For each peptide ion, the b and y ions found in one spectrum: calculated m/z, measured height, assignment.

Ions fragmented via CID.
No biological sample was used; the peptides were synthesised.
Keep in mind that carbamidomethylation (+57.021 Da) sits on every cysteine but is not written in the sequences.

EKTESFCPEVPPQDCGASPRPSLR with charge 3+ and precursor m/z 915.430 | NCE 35
359.193 : 10 = b_3,
406.741 : 10 = y_7(2+),
470.770 : 20 = y_9(2+),
472.288 : 30 = y_4,
488.235 : 10 = b_4,
550.785 : 150 = y_10(2+),
604.269 : 10 = b_10(2+),
608.299 : 30 = y_11(2+),
652.795 : 10 = b_11(2+),
672.328 : 10 = y_12(2+),
701.321 : 20 = b_12(2+),
720.854 : 40 = y_13(2+),
722.336 : 20 = b_6,
725.442 : 20 = y_6,
765.351 : 10 = b_13(2+),
769.381 : 1000 = y_14(2+),
812.474 : 30 = y_7,
818.915 : 80 = y_15(2+),
822.864 : 30 = b_14(2+),
882.366 : 80 = b_7,
883.511 : 260 = y_8,
931.963 : 380 = y_17(2+),
1010.425 : 10 = b_18(2+),
1011.978 : 270 = y_18(2+),
1085.512 : 170 = y_19(2+),
1100.563 : 80 = y_10,
1108.462 : 20 = b_9,
1129.028 : 220 = y_20(2+),
1137.002 : 20 = b_20(2+),
1185.528 : 20 = b_21(2+),
1193.549 : 80 = y_21(2+),
1207.530 : 110 = b_10,
1244.073 : 170 = y_22(2+),
1285.586 : 20 = b_23(2+),
1644.721 : 10 = b_14

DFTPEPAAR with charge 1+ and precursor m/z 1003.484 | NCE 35
414.246 : 190 = y_4,
640.341 : 50 = y_6,
741.389 : 20 = y_7,
888.457 : 1000 = y_8

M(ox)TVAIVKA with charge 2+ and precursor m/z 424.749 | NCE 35
218.150 : 357 = y_2,
249.090 : 357 = b_2,
317.218 : 428 = y_3,
348.159 : 357 = b_3,
380.225 : 1000 = b_7(2+),
501.340 : 571 = y_5,
532.280 : 143 = b_5,
600.408 : 357 = y_6,
631.348 : 357 = b_6

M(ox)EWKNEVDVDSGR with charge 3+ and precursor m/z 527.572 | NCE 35
175.119 : 10 = y_1,
232.140 : 10 = y_2,
267.138 : 30 = y_5(2+),
277.085 : 40 = b_2,
319.172 : 200 = y_3,
324.651 : 30 = y_6(2+),
353.155 : 20 = b_5(2+),
374.185 : 30 = y_7(2+),
417.676 : 310 = b_6(2+),
434.199 : 540 = y_4,
463.165 : 60 = b_3,
467.210 : 560 = b_7(2+),
495.728 : 20 = y_9(2+),
533.268 : 110 = y_5,
559.775 : 80 = y_10(2+),
574.258 : 290 = b_9(2+),
591.260 : 30 = b_4,
631.772 : 70 = b_10(2+),
648.295 : 1000 = y_6,
652.815 : 160 = y_11(2+),
675.288 : 30 = b_11(2+),
705.302 : 30 = b_5,
717.336 : 30 = y_12(2+),
747.363 : 80 = y_7,
834.345 : 260 = b_6,
933.413 : 70 = b_7,
1048.440 : 70 = b_8

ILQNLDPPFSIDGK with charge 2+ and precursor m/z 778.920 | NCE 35
319.161 : 50 = y_3,
355.234 : 30 = b_3,
432.245 : 20 = y_4,
469.277 : 60 = b_4,
519.277 : 80 = y_5,
582.361 : 190 = b_5,
666.346 : 160 = y_6,
697.388 : 540 = b_6,
722.378 : 20 = y_13(2+),
763.398 : 30 = y_7,
860.451 : 1000 = y_8,
975.478 : 510 = y_9,
1038.562 : 50 = b_9,
1088.562 : 60 = y_10,
1125.594 : 20 = b_10,
1202.605 : 110 = y_11,
1238.678 : 50 = b_11,
1330.664 : 10 = y_12,
1353.705 : 30 = b_12

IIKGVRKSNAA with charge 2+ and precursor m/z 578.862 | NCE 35
355.270 : 34 = b_3,
398.282 : 67 = b_7(2+),
401.730 : 67 = y_8(2+),
412.292 : 236 = b_4,
441.798 : 34 = b_8(2+),
465.778 : 1000 = y_9(2+),
498.819 : 191 = b_9(2+),
522.320 : 214 = y_10(2+),
534.338 : 528 = b_10(2+),
646.363 : 157 = y_6,
667.461 : 112 = b_6,
745.432 : 56 = y_7,
795.556 : 56 = b_7,
802.453 : 472 = y_8,
882.588 : 22 = b_8,
930.548 : 135 = y_9,
1043.632 : 34 = y_10